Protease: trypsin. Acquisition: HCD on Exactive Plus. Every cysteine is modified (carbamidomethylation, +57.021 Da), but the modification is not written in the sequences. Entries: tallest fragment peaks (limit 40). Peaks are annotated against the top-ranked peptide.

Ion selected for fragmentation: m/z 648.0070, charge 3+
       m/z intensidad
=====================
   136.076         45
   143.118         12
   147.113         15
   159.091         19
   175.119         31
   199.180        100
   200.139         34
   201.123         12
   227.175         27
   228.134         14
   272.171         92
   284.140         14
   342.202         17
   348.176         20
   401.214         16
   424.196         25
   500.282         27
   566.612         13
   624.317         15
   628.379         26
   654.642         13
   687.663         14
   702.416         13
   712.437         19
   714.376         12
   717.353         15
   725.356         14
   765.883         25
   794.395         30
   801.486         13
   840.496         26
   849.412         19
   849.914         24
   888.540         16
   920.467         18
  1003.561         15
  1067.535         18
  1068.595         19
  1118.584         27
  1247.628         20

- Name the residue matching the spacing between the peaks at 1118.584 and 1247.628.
  Between the peaks lies a gap of 129.044, matching glutamate (E), for which the residue mass is 129.043.

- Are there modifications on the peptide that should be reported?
  The answer is no.

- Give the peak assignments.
    175.119 y1 +R
  272.171 y2 +P
  401.214 y3 +E
  500.282 y4 +V
  628.379 y5 +K
  1003.561 y8 +DFL
  1118.584 y9 +D
  1247.628 y10 +E
  624.317 y10++
  717.353 y11++ +W
  765.883 y12++ +P
  794.395 y13++ +G
  227.175 b2 +LI
  849.412 y14-H2O++
  849.914 y14-NH3++
  199.180 a2
  284.140 int(PW)
  159.091 Imm-W

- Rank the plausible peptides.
  LIQGPWEDDFLKVEPR - secure, 99%